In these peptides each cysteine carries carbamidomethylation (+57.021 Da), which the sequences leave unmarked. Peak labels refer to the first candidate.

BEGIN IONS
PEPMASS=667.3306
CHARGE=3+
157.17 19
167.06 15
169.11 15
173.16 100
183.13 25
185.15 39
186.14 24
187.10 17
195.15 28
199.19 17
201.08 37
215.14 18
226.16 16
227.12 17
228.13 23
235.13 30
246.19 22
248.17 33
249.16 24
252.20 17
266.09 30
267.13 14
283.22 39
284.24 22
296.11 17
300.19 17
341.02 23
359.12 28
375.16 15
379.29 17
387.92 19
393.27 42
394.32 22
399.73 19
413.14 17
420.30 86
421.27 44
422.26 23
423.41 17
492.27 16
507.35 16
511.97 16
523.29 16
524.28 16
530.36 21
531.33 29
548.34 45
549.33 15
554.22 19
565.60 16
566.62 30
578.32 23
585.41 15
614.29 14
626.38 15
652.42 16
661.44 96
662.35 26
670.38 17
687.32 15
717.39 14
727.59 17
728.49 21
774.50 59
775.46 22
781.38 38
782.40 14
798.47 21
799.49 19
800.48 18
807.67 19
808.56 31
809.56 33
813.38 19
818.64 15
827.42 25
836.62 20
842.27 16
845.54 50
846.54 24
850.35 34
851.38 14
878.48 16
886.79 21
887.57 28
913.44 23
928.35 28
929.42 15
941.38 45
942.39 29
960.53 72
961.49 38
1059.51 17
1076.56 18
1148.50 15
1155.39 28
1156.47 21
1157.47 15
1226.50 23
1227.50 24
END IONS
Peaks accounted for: 661.44 [y6]; 420.30 [y4]; 960.53 [y9]; 774.50 [y7]; 845.54 [y8]; 548.34 [y5]; 941.38 [b9]; 283.22 [y3]; 781.38 [b8]; 961.49 [y9 isotope]; 942.39 [b9 isotope]; 531.33 [y5-17]; 662.35 [y6 isotope]; 846.54 [y8 isotope]; 228.13 [b3]; 578.32 [b11^2+]; 1226.50 [b12]; 775.46 [y7 isotope]; 530.36 [y10^2+ or y5-18]; 836.62 [y15^2+]; 387.92 [y7^2+]; 670.38 [b13^2+]; 652.42 [b7]; 523.29 [b6]; 226.16 [y2]; 549.33 [y5 isotope]; 782.40 [b8 isotope]
ID: GAVTGHEECVDALLQHGAK[Label:13C(6)15N(2)]
Probability: 99%
PTMs: a heavy SILAC label on K19
Theoretical neutral mass: 1998.9673 Da
Matched intensity: 36%
Taxon: Homo sapiens
Observed mass: 1998.970 Da
Order not fixed by the main ion series: G1-V3, G5-H6, A18-K19

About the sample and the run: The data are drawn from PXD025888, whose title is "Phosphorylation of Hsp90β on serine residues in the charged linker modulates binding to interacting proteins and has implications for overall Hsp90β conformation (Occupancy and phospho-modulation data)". Organism: Homo sapiens. Analysis was carried out on Orbitrap Fusion. Fragment tolerance: 0.5 m/z.